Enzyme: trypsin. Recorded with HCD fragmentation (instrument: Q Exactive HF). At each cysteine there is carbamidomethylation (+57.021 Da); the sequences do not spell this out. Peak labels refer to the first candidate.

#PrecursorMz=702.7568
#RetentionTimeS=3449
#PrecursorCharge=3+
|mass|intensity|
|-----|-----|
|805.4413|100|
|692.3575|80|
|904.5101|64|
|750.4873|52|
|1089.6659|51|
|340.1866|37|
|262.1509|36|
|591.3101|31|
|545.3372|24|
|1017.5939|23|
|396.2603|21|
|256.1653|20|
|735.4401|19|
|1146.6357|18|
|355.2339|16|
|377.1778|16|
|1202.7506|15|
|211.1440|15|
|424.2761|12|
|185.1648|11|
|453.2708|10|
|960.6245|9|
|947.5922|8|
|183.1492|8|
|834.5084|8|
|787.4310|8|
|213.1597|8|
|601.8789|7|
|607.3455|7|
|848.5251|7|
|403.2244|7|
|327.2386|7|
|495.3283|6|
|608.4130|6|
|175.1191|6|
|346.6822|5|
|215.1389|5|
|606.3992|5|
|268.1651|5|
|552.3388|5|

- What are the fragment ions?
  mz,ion
175.1191,y1
262.1509,y2
377.1778,y3
591.3101,y4
692.3575,y5
346.6822,y5^2
805.4413,y6
403.2244,y6^2
904.5101,y7
1017.5939,y8
1146.6357,y9
256.1653,b3
355.2339,b4
750.4873,b8
424.2761,b9^2
960.6245,b10
1089.6659,b11
545.3372,b11^2
1202.7506,b12
601.8789,b12^2
787.4310,y6-H2O
327.2386,a4
183.1492,int IP-CO
185.1648,int LV-CO
211.1440,int IP
213.1597,int LV
215.1389,int LT
268.1651,int PGI
340.1866,int PLE
396.2603,int KPGI
453.2708,int IPLE
552.3388,int PLEIV
607.3455,int PGIPLE

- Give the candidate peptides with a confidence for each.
  AALVKPGIPLEIVLTK(+86.04)DSR, probability 90%

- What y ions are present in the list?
  y1, y2, y3, y4, y5, y6, y7, y8 and y9.

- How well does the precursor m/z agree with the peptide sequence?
  The expected m/z is 702.7559, making the error +1.2 ppm.

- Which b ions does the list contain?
  b3, b4, b8, b9, b10, b11 and b12.